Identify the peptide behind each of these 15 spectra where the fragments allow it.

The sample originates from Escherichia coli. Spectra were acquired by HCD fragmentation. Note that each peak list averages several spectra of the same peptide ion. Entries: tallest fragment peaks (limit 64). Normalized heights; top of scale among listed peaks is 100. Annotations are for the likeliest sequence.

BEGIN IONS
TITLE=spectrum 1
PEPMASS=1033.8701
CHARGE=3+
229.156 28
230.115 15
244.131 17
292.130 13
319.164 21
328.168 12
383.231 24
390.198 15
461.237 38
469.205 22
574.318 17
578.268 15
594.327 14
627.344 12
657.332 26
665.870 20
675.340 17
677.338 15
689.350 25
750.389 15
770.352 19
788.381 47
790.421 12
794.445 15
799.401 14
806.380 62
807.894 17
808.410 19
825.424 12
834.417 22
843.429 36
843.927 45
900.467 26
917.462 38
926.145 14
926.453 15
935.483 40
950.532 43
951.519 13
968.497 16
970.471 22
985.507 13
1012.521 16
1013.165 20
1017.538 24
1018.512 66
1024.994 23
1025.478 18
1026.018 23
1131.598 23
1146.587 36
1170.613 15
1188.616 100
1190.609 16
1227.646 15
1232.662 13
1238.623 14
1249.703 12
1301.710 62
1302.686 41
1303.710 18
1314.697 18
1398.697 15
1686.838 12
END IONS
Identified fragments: y3 +GDK (319.164) | y4 +A (390.198) | y5 +A (461.237) | y6 +I (574.318) | y7 +D (689.350) | y9 +EV (917.462) | y10 +T (1018.512) | y11 +L (1131.598) | y12 +G (1188.616) | y13 +L (1301.710) | y23++ (1170.613) | b9 (1017.538) | b10 +E (1146.587) | b12 +PA (1314.697) | b14++ +NA (750.389) | b15++ +D (807.894) | b16++ +A (843.429) | y2-H2O (244.131) | y20-H2O++ (968.497) | b15-NH3++ (799.401) | b16-H2O++ (834.417) | internal-YQ (292.130) | internal-PANAD (469.205) | b16++ 13C (843.927)
Rank 1: AAYQNVLTREPANADAILGLTEVDIAAGDK (99%)
Elemental formula: C134H219N37O47 | Bonds covered: 17 of 29 | Protein match: Cellulose synthase operon protein C (bcsC, P37650) | Residues: 624-653 | Order taken from the database: A1-L7, T8-R9, P11-A12, N13-A14, E22-V23, G28-K30

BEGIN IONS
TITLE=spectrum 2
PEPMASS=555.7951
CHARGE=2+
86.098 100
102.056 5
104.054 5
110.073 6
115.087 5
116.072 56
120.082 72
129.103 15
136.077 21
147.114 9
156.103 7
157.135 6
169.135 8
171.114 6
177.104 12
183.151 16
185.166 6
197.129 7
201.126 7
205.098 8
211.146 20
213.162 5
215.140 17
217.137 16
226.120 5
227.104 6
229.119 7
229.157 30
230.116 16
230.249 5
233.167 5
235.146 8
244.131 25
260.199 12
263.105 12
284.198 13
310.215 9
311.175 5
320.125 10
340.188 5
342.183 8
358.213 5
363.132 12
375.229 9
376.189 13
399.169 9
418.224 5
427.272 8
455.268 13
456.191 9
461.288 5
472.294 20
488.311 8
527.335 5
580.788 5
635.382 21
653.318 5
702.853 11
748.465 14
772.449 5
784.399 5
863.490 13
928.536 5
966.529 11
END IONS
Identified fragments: y1 +K (147.114) | y2 +L (260.199) | y3 +D (375.229) | y4 +L (488.311) | y5 +F (635.382) | y6 +I (748.465) | y7 +D (863.490) | b3 +(carb)-GFD (363.132) | y1-H2O (129.103) | internal-FDI (376.189) | imm. L/I (86.098) | imm. F (120.082)
Rank 1: (carb)-GFDIFLDLK (99%)
Elemental formula: C53H79N11O15 | Bonds covered: 7 of 8 | Protein match: Orotidine 5'-phosphate decarboxylase (pyrF, P08244) | Residues: 65-73 | Order taken from the database: G1-F2

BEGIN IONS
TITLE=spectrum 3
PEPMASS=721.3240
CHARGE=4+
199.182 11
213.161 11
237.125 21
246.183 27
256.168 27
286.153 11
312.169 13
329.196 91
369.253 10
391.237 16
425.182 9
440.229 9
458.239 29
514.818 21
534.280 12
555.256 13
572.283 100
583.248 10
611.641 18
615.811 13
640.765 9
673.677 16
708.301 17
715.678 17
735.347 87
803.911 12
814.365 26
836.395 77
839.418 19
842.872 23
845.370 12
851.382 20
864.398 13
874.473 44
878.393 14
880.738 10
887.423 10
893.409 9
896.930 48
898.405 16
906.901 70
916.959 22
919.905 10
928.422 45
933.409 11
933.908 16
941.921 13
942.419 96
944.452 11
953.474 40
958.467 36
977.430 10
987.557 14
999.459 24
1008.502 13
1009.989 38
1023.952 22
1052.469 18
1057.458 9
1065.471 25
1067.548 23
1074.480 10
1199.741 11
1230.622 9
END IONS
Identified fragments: y3 +PGR (329.196) | y4 +E (458.239) | y5 +N (572.283) | y6 +Y (735.347) | y7 +T (836.395) | y8 +Y (999.459) | y3-NH3 (312.169) | y4-H2O (440.229) | y5-NH3 (555.256) | b5-NH3 (425.182)
Rank 1: AGNAQTTGDLAGANYIAGAGAYTYNEPGR with a potassium ion in place of a proton (+37.956 Da); the site is not settled (90%)
Protein match: Ferrienterobactin receptor (fepA, P05825) | Residues: 708-736

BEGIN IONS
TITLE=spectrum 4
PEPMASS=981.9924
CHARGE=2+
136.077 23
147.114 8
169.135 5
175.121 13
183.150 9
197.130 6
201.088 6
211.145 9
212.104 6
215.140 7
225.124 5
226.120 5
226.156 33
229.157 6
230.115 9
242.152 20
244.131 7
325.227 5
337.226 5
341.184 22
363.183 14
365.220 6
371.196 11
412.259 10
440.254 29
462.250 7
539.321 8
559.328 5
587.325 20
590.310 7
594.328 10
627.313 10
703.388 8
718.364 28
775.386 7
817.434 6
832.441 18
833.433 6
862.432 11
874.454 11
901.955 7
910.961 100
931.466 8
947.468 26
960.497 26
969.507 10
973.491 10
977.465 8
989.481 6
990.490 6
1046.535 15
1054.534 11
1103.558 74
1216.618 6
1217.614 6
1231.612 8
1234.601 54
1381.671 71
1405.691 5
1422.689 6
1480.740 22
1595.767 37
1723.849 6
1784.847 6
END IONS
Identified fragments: y1 +R (175.121) | y3 +GM (363.183) | y4 +V (462.250) | y5 +Q (590.310) | y6 +L (703.388) | y7 +E (832.441) | y8 +D (947.468) | y9 +V (1046.535) | y10 +G (1103.558) | y11 +M (1234.601) | y12 +F (1381.671) | y13 +V (1480.740) | y14 +D (1595.767) | y15 +K (1723.849) | y15++ (862.432) | y16++ +P (910.961) | y16-H2O++ (901.955) | p-NH3++ (973.491) | internal-PK (226.156) | internal-LQ (242.152) | internal-KD (244.131) | internal-PKD (341.184) | internal-ELQ (371.196) | internal-PKDV (440.254) | internal-PKDVF (587.325) | internal-PKDVFM (718.364) | y7 13C (833.433)
Rank 1: (carb)-VPKDVFMGVDELQVGMR (95%)
Elemental formula: C85H139N23O26S2 | Bonds covered: 15 of 16 | Protein match: FKBP-type peptidyl-prolyl cis-trans isomerase SlyD (slyD, P0A9K9) | Residues: 79-95 | Order taken from the database: G15-M16

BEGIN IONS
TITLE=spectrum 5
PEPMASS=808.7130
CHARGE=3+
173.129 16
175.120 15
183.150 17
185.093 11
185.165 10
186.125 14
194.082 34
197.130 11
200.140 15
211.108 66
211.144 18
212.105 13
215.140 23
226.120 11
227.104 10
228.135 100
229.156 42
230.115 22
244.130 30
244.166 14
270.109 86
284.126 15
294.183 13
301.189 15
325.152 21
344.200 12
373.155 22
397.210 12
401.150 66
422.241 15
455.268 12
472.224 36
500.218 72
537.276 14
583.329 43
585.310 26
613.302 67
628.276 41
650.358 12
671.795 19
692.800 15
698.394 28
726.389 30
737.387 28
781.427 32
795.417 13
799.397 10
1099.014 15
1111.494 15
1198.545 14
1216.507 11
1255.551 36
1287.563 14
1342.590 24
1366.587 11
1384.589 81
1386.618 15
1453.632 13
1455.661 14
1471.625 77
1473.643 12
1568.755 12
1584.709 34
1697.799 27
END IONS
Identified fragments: y2 +FK (294.183) | y3 +Q (422.241) | y4 +D (537.276) | y5 +L (650.358) | y6 +S (737.387) | y8 +C(gsh)A (1216.507) | y10 +PA (1384.589) | y10++ (692.800) | y11 +S (1471.625) | y12 +L (1584.709) | y13 +L (1697.799) | y18++ (1099.014) | b2 +VQ (228.135) | b6 (628.276) | y10-H2O (1366.587) | y11-H2O (1453.632) | b2-NH3 (211.108) | a2 (200.140) | internal-PGD (270.109) | internal-MVL (344.200) | internal-PGDM (401.150) | internal-PGDMV (500.218) | internal-PGDMVL (613.302)
Rank 1: VQPGDMVLLSPAC(gsh)ASLDQFK (99%)
Elemental formula: C103H166N26O35S3 | Bonds covered: 12 of 19 | Protein match: UDP-N-acetylmuramoylalanine--D-glutamate ligase (murD, P14900) | Residues: 402-421 | Order taken from the database: V1-Q2, P3-M6, P11-A12, C13-A14, F19-K20

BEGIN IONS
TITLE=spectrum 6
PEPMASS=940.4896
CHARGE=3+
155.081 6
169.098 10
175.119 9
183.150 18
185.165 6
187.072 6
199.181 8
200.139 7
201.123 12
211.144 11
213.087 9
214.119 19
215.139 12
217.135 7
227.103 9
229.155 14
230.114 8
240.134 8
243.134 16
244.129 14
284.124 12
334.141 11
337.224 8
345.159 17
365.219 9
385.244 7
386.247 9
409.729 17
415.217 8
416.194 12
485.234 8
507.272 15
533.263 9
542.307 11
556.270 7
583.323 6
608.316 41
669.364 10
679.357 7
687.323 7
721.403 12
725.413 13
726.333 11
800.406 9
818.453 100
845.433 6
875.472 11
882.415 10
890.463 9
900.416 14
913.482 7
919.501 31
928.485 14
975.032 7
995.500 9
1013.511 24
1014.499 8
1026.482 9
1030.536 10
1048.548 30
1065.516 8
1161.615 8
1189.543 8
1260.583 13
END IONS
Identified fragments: y1 +R (175.119) | y4 +ANF (507.272) | y5 +T (608.316) | y6 +I (721.403) | y7 +P (818.453) | y7++ (409.729) | y8 +T (919.501) | y9 +E (1048.548) | y10 +I (1161.615) | y9-H2O (1030.536)
Rank 1: QLAGM(ox)RGLM(ox)AKPDGSIIETPITANFR (85%)
Elemental formula: C121H203N35O38S2 | Bonds covered: 8 of 25 | Protein match: DNA-directed RNA polymerase subunit beta' (rpoC, P0A8T7) | Residues: 739-764 | Order taken from the database: Q1-I16, A23-F25

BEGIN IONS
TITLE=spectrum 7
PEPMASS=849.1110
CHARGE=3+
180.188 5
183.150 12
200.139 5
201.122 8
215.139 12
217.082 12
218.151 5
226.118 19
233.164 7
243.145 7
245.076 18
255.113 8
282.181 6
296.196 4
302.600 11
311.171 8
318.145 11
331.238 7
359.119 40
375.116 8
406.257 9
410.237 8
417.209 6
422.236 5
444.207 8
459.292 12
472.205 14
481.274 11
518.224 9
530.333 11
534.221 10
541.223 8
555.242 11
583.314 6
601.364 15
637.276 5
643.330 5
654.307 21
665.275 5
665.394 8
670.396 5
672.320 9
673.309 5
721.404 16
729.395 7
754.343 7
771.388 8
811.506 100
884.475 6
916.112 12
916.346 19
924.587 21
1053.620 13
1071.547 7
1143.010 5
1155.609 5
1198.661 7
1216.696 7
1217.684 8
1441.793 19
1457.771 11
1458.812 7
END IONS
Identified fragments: y2 +AK (218.151) | y3 +L (331.238) | y5 +GA (459.292) | y6 +A (530.333) | y7 +A (601.364) | y9 +PL (811.506) | y9++ (406.257) | y10 +L (924.587) | y11 +E (1053.620) | y12 +Y (1216.696) | y15 +PGA (1441.793) | y15++ (721.404) | b2 +DE (245.076) | b3 +N (359.119) | b4 +I (472.205) | b6 +TV (672.320) | b7 +V (771.388) | y2-H2O (200.139) | y2-NH3 (201.122) | y12-H2O (1198.661) | b5-H2O (555.242) | b6-H2O (654.307) | a2 (217.082) | a4 (444.207) | internal-IT (215.139) | internal-PGA (226.118) | internal-PLA (282.181) | internal-PLAAG (410.237) | internal-PLAAGA (481.274) | internal-PGAYE (518.224) | y12 13C (1217.684)
Rank 1: DENITVVW(triox)VPGAYELPLAAGALAK (99%)
Elemental formula: C116H181N27O37 | Bonds covered: 15 of 23 | Protein match: 6,7-dimethyl-8-ribityllumazine synthase (ribE, P61714) | Residues: 46-69 | Order taken from the database: D1-E2, T5-V6, W8-V9, P10-A12, P16-L17, G20-A21, A23-K24

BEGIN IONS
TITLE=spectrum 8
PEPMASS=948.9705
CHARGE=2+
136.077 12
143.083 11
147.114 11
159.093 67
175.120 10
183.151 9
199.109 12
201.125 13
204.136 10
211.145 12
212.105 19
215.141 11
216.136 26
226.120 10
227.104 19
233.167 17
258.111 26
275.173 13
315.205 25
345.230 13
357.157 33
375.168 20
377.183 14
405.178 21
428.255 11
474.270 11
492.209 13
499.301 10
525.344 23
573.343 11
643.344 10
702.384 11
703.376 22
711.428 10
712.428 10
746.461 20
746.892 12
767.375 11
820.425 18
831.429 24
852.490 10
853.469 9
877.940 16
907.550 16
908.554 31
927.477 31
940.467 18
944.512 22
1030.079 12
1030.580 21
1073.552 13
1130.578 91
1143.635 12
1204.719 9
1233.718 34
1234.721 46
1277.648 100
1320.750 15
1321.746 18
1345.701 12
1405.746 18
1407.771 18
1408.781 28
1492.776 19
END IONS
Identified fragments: y1 +R (175.120) | y3 +LG (345.230) | y4 +E (474.270) | y5 +V (573.343) | y6 +E (702.384) | y7 +E (831.429) | y8 +I (944.512) | y9 +E (1073.552) | y10 +G (1130.578) | y11 +F (1277.648) | y12 +K (1405.746) | y12++ (703.376) | y13 +S (1492.776) | y13++ (746.892) | y14++ +F (820.425) | y15++ +D (877.940) | b1 +(carb)-V (143.083) | b2 +D (258.111) | b3 +F (405.178) | b4 +S (492.209) | b6 +KF (767.375) | y8-NH3 (927.477) | a3 (377.183) | p-NH3++ (940.467) | internal-SK (216.136)
Rank 1: (carb)-VDFSKFGEIEEVELGR (99%)
Elemental formula: C84H129N21O29 | Bonds covered: 14 of 15 | Protein match: Dihydrolipoyllysine-residue acetyltransferase component of pyruvate dehydrogenase complex (aceF, P06959) | Residues: 392-407 | Order taken from the database: L14-G15

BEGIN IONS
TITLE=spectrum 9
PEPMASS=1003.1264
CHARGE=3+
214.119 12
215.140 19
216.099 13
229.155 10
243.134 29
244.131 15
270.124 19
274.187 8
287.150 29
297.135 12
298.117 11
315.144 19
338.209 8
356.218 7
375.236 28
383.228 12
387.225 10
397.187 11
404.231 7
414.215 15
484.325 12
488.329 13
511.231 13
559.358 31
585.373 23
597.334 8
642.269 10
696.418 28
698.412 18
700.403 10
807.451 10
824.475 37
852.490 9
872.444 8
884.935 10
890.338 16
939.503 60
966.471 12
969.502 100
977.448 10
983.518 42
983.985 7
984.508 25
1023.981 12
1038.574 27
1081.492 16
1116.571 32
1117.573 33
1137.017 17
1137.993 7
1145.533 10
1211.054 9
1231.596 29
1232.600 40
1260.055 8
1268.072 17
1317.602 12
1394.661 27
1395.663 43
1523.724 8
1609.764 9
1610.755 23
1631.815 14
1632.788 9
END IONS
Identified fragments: y2 +VR (274.187) | y3 +T (375.236) | y5 +AI (559.358) | y6 +H (696.418) | y7 +Q (824.475) | y8 +D (939.503) | y9 +V (1038.574) | b2 +QW (315.144) | b3 +V (414.215) | y7-NH3 (807.451) | y7-NH3++ (404.231) | b2-H2O (297.135) | b2-NH3 (298.117) | b3-NH3 (397.187) | b4-NH3 (511.231) | b5-NH3 (642.269) | a2 (287.150)
Rank 1: QWVNMQDDYHC(cam)IYCIVDQHAITVR (90%)
Elemental formula: C131H195N37O39S3 | Bonds covered: 9 of 23 | Protein match: Tryptophan--tRNA ligase (trpS, P00954) | Residues: 27-50 | Order taken from the database: Q1-W2, N4-I15, A20-I21, V23-R24

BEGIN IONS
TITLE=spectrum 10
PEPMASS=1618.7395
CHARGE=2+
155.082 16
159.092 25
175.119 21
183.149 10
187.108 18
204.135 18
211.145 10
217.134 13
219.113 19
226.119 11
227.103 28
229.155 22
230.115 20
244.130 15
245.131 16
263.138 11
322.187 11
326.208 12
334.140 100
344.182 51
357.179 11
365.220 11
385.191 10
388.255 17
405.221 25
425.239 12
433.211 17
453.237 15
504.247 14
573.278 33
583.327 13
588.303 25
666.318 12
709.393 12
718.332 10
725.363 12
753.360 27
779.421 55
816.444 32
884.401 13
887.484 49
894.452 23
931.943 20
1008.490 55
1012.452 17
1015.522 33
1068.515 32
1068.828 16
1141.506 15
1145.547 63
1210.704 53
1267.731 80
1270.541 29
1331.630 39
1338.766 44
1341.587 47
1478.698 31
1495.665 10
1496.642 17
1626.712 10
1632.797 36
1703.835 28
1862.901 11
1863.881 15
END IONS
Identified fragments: y1 +R (175.119) | y2 +F (322.187) | y6 (779.421) | y7 +D (894.452) | y8 +N (1008.490) | y9 +H (1145.547) | y10 +W (1331.630) | y11 +F (1478.698) | y15++ (931.943) | b3 +QLD (357.179) | b4-NH3 (453.237) | b6-NH3 (753.360) | internal-APG (226.119) | internal-PGMV (385.191) | internal-PGMVFW (718.332) | imm. W (159.092)
Rank 1: QLDLYHM(ox)QEEAPGMVFWHNDGWTIFR (45%) or QLDLYHMQEEAPGM(ox)VFWHNDGWTIFR (40%)
Localization is not certain.
Protein match: Threonine--tRNA ligase (thrS, P0A8M3) | Residues: 250-275

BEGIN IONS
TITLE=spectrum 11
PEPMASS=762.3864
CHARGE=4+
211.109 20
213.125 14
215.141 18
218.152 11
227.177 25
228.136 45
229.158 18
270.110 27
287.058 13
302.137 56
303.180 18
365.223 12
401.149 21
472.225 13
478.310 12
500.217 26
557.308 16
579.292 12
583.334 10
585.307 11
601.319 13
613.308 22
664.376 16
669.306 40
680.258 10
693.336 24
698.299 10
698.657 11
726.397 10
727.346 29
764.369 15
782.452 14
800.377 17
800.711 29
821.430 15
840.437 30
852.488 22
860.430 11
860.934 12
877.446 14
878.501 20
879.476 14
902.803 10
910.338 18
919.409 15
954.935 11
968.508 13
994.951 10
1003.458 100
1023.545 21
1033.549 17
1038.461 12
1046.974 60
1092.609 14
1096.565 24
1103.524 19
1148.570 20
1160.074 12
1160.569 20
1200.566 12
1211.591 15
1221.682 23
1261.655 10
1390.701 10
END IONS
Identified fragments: y2 +QR (303.180) | y4 +FE (579.292) | y5 +N (693.336) | y6 +K (821.430) | y7 +F (968.508) | y8 +Q (1096.565) | y9 +D (1211.591)
Rank 1: PRVQPGDMVLLSPACASLDQFKNFEQR (90%)
Elemental formula: C133H212N38O40S2 | Bonds covered: 7 of 26 | Protein match: UDP-N-acetylmuramoylalanine--D-glutamate ligase (murD, P14900) | Residues: 400-426 | Order taken from the database: P1-L18, F24-E25, Q26-R27

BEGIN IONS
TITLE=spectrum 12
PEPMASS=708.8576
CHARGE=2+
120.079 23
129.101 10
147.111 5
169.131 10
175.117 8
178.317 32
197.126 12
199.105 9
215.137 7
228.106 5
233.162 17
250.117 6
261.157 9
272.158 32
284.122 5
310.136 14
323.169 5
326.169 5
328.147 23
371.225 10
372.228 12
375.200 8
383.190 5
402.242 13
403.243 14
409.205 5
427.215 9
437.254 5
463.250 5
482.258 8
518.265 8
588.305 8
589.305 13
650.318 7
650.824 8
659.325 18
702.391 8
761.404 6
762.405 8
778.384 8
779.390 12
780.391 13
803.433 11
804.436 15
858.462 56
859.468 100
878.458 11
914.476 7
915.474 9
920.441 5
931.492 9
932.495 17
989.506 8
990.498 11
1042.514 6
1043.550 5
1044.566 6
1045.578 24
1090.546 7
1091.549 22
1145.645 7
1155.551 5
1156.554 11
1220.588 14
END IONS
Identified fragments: y1 +K (147.111) | y6 (762.405) | y7 +P (859.468) | y8 +M (990.498) | y9 +T (1091.549) | y10 +E (1220.588) | y11++ +P (659.325) | b2 +VP (197.126) | b3 +E (326.169) | b4 +T (427.215) | y1-H2O (129.101) | y11-H2O++ (650.318) | y11-NH3++ (650.824) | b4-H2O (409.205) | a2 (169.131) | internal-PET-H2O (310.136) | internal-PET (328.147) | imm. F (120.079)
Rank 1: VPETMPPQ(deam)LFEK (99%)
Elemental formula: C65H101N13O20S | Bonds covered: 7 of 11 | Protein match: NAD(P)H dehydrogenase (quinone) (wrbA, P0A8G6) | Residues: 39-50 | Order taken from the database: P7-E11

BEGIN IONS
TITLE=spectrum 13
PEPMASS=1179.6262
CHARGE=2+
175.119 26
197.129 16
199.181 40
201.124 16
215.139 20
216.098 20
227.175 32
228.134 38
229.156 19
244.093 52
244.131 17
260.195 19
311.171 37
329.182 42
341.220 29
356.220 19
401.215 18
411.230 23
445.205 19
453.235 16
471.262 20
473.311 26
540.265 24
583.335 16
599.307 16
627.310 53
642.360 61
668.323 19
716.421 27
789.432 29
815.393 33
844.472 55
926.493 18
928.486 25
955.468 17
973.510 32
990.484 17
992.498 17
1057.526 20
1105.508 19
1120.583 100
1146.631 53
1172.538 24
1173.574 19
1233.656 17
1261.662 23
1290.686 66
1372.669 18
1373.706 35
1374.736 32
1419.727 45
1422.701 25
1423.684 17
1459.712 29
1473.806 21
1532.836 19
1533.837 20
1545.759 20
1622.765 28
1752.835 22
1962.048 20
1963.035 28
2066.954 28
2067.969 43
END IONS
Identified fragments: y2 +IK (260.195) | y4 +NV (473.311) | y6 +GW (716.421) | y8 +GA (844.472) | y9 +E (973.510) | y10 +F (1120.583) | y11 +I (1233.656) | y12 +G (1290.686) | y13 +E (1419.727) | y14 +L (1532.836) | y5-NH3 (642.360) | b5-NH3 (453.235) | internal-IIN (341.220) | y14 13C (1533.837)
Rank 1: GNGKIINELEGIFEGAGWNVIK (99%)
Elemental formula: C107H168N28O32 | Bonds covered: 10 of 21 | Protein match: Pyruvate dehydrogenase E1 component (aceE, P0AFG8) | Residues: 271-292 | Order taken from the database: G1-E8, G15-A16, G17-W18, N19-V20, I21-K22

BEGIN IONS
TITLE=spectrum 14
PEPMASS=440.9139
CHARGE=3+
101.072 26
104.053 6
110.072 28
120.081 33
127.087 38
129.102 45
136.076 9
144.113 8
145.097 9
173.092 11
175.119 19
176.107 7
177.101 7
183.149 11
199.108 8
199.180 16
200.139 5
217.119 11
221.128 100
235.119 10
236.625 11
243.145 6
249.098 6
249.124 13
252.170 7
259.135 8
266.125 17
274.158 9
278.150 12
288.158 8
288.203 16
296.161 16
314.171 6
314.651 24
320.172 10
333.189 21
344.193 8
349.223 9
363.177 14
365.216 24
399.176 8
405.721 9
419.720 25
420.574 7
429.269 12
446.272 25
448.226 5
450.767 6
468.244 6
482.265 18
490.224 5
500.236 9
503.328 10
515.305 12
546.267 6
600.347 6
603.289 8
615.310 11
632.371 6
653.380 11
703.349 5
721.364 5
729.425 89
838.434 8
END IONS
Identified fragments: y1 +R (175.119) | y4 +TVK (503.328) | y4++ (252.170) | y5 +E (632.371) | y6 +P (729.425) | y6++ (365.216) | y7++ +K (429.269) | y9++ +TA (515.305) | imm. F (120.081)
Rank 1: (carb)-TFTAKPETVKR (80%) or TFTAK(carb)PETVKR (20%)
Localization is not certain.
Protein match: Large ribosomal subunit protein uL13 (rplM, P0AA10) | Residues: 3-13

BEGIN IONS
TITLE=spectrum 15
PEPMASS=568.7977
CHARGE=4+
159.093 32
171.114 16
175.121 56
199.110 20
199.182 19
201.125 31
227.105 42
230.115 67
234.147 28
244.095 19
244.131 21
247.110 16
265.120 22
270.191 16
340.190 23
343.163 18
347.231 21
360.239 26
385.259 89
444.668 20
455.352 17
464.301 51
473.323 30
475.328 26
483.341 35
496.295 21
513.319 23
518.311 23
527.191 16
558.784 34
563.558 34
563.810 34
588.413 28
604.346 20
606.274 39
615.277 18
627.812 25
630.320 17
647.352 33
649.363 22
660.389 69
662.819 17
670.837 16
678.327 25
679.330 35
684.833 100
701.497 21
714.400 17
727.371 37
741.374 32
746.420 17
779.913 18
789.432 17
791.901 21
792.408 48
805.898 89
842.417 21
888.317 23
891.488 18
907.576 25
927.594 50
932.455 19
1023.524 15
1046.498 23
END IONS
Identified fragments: y1 +R (175.121) | y3 +PL (385.259) | y4 +Q (513.319) | y5 +F (660.389) | y6 +E (789.432) | b4 (496.295) | y2-H2O (270.191)
Rank 1: RLPEGCELRVCNLEFQPLR (90%)
Elemental formula: C98H162N30O28S2 | Bonds covered: 6 of 18 | Order taken from the database: R1-E4, G5-L13, P17-L18